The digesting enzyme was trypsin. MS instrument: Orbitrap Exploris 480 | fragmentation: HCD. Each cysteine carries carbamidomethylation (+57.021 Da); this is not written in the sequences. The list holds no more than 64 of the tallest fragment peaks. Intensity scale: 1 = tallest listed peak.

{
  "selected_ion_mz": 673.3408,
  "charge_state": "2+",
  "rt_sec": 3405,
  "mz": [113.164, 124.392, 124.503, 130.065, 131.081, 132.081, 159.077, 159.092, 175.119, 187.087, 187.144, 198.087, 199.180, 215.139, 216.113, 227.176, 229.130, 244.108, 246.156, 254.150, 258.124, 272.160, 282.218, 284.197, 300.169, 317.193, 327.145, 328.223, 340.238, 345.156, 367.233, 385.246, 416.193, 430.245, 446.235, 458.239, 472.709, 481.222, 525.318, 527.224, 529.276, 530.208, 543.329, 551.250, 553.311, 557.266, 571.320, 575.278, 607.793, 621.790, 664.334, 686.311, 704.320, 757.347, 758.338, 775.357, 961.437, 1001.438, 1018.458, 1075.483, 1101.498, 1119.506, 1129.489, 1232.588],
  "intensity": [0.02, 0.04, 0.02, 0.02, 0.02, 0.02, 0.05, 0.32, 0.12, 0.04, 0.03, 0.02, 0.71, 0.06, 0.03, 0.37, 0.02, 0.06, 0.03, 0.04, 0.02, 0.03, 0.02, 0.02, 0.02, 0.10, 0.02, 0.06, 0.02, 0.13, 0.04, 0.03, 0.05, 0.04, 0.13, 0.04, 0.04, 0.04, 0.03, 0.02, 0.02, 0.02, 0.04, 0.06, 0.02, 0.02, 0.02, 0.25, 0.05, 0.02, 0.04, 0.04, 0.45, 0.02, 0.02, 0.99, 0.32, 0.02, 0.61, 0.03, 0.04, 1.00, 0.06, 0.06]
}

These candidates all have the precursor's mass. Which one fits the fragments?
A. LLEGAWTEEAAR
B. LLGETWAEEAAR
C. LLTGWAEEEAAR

C, which is LLTGWAEEEAAR. Match counts for b and y ions: 8 for A, 9 for B and 16 for C.

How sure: 0.99
What each peak is: 131.081 (internal TG-CO), 159.077 (internal TG), 159.092 (W immonium), 175.119 (y1), 187.144 (internal LT-CO), 199.180 (a2), 215.139 (internal LT), 216.113 (internal GW-CO), 227.176 (b2), 229.130 (y2-NH3), 244.108 (internal GW), 246.156 (y2), 254.150 (internal LTG-H2O), 258.124 (internal WA), 272.160 (internal LTG), 300.169 (y3-NH3), 317.193 (y3), 327.145 (internal TGW-H2O), 328.223 (b3), 345.156 (internal TGW), 367.233 (b4-H2O), 385.246 (b4), 416.193 (internal TGWA), 446.235 (y4), 458.239 (internal LTGW), 472.709 (y8-NH3^2+), 481.222 (y8^2+), 543.329 (a5), 551.250 (y10-H2O^2+), 553.311 (b5-H2O), 557.266 (y5-H2O), 571.320 (b5), 575.278 (y5), 607.793 (y11-H2O^2+), 664.334 (prec-H2O^2+), 686.311 (y6-H2O), 704.320 (y6), 757.347 (y7-H2O), 758.338 (y7-NH3), 775.357 (y7), 961.437 (y8), 1001.438 (y9-NH3), 1018.458 (y9), 1101.498 (y10-H2O), 1119.506 (y10), 1232.588 (y11)